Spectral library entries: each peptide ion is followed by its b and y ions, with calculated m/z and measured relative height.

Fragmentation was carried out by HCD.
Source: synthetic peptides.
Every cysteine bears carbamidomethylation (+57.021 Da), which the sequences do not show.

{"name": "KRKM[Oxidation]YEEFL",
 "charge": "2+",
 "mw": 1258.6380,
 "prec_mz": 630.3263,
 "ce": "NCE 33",
 "mzs": [132.102,279.170,285.203,413.298,426.723,491.245,560.334,564.779,723.397,852.440,981.482,1128.551],
 "intensities": [18,62,7,8,24,64,8,100,10,21,40,8],
 "ann": ["y1","y2","b2","b3","b6++","b7++","b4","b8++","b5","b6","b7","b8"]}

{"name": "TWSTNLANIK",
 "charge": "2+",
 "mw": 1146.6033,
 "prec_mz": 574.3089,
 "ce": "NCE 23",
 "mzs": [147.113,260.197,288.134,374.240,375.166,430.745,445.277,476.214,523.785,558.361,590.257,672.404,703.341,773.452,860.484,888.421,1001.505,1046.563],
 "intensities": [2,2,54,3,4,1,6,1,5,3,1,5,1,11,100,1,1,1],
 "ann": ["y1","y2","b2","y3","b3","y8++","y4","b4","y9++","y5","b5","y6","b6","y7","y8","b8","b9","y9"]}

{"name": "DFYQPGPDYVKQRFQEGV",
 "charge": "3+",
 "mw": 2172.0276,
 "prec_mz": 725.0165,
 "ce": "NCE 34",
 "mzs": [118.086,175.108,263.103,426.166,432.209,496.270,545.804,554.225,579.277,627.336,684.849,733.375,735.378,761.886,810.412,863.437,874.442,955.973,991.532,1090.600,1253.664,1368.691,1522.765],
 "intensities": [3,3,41,11,2,1,1,1,1,5,2,17,9,24,100,14,1,1,21,10,8,1,1],
 "ann": ["y1","y2","b2","b3","y4","y8++","y9++","b4","y5","y10++","y11++","y12++","y6","y13++","y14++","y7","y15++","y16++","y8","y9","y10","y11","y13"]}

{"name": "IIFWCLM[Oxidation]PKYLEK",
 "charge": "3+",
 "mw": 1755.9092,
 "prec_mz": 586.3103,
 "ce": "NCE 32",
 "mzs": [147.113,227.175,276.155,374.244,389.239,552.303,599.304,680.398,684.846,692.344,720.354,765.878,777.451,822.420,924.486,1037.570,1197.601],
 "intensities": [26,65,14,4,13,14,61,2,3,59,3,100,72,8,25,23,36],
 "ann": ["y1","b2","y2","b3","y3","y4","y9++","y5","b10++","y10++","b5","y11++","y6","y12++","y7","y8","y9"]}

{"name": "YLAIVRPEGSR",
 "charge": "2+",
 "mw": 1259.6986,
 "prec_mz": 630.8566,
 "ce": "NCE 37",
 "mzs": [175.119,262.151,273.138,277.155,319.172,348.192,351.188,400.722,448.215,457.264,461.276,471.774,492.783,545.268,549.325,560.344,701.369,716.445,800.437,813.498,913.521,942.541,984.559,999.562,1086.594],
 "intensities": [48,3,2,100,48,69,4,4,2,9,9,1,17,70,15,1,3,12,4,1,3,25,7,3,9],
 "ann": ["y1","y2","y5++","b2","y3","b3","y6++","y7++","y4","y8++","b4","b8++","y9++","y5","y10++","b5","y6","b6","y7","b7","y8","b8","y9","b9","b10"]}

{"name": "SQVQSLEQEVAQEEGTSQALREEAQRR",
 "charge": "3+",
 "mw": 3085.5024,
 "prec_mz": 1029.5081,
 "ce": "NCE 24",
 "mzs": [175.119,216.098,315.166,330.183,394.704,443.225,530.316,643.341,722.884,751.395,772.384,815.916,944.467,979.986,1029.520,1094.041,1128.553,1150.062,1158.070,1214.583,1222.592,1279.134,1322.650,1327.649,1378.652,1456.691,1456.703],
 "intensities": [1,1,1,1,1,1,1,1,1,1,1,1,1,1,100,1,1,1,1,1,1,1,1,1,1,1,1],
 "ann": ["y1","b2","b3","y5++","y6++","b4","y4","b6","y12++","y13++","b7","y14++","y16++","y17++","y18++","y19++","b10","b21++","y20++","b22++","y21++","y22++","y23++","b12","b25++","b13","b26++"]}

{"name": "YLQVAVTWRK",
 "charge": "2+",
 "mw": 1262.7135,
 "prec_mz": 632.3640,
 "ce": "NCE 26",
 "mzs": [147.113,277.155,303.214,405.213,430.261,489.293,494.290,504.282,550.832,559.311,575.319,590.341,674.387,689.409,760.446,775.435,859.515,987.573,1117.615],
 "intensities": [4,32,2,63,2,8,66,15,29,5,16,39,5,46,100,1,70,55,5],
 "ann": ["y1","b2","y2","b3","y7++","y3","y8++","b4","y9++","b9++","b5","y4","b6","y5","y6","b7","y7","y8","b9"]}

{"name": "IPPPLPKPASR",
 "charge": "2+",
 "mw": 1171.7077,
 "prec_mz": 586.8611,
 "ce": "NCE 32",
 "mzs": [175.119,211.144,308.197,328.198,405.250,430.241,433.266,481.793,518.334,530.319,655.389,768.473,865.525,962.578,1059.631],
 "intensities": [2,23,6,4,4,3,12,83,2,100,18,2,30,90,2],
 "ann": ["y1","b2","b3","y6++","b4","y4","y8++","y9++","b5","y10++","y6","y7","y8","y9","y10"]}